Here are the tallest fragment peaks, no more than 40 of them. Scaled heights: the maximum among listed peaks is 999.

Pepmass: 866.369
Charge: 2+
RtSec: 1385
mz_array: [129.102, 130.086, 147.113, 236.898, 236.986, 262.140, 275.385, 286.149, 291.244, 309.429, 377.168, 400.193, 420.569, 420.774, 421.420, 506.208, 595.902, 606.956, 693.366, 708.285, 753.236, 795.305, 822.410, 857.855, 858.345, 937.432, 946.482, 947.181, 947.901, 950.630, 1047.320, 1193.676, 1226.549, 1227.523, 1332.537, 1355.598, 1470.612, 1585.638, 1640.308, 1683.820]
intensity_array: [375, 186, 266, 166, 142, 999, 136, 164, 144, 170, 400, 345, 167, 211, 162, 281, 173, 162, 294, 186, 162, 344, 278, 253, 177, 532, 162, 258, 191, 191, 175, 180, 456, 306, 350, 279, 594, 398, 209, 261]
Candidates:
1) RENPPVEDSSDEDDK: very high, 99%
Backbone bonds with an ion: 9 of 14; Source protein: Dolichyl-diphosphooligosaccharide--protein glycosyltransferase subunit STT3B (STT3B, Q8TCJ2); Protein's organism: Homo sapiens
Fragment annotation:
| m/z | ion |
|---|---|
| 147.11 | y1 |
| 262.14 | y2 |
| 377.17 | y3 |
| 506.21 | y4 |
| 795.31 | y7 |
| 1332.54 | y12 |
| 286.15 | b2 |
| 400.19 | b3 |
| 693.37 | b6 |
| 822.41 | b7 |
| 937.43 | b8 |
| 1226.55 | b11 |
| 1355.60 | b12 |
| 1470.61 | b13 |
| 1585.64 | b14 |
| 129.10 | y1-H2O |
| 130.09 | y1-NH3 |
| 857.86 | prec-NH3++ |

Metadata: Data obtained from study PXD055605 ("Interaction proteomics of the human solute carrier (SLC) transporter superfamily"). Sample species: Homo sapiens. Sample conditions: strain: HEK 293 Jump In T-REx; material: cells; genotype: overexpression of strep-HA-tagged SLC15A3; treatment: doxycycline induction; dose: 1 µg/mL doxycycline; time: 24 h induction; medium: high-glucose DMEM with 10% FBS; extract: StrepTactin affinity purification. Peptides were generated by digestion with trypsin. The instrument was Q Exactive, and the fragmentation method was HCD.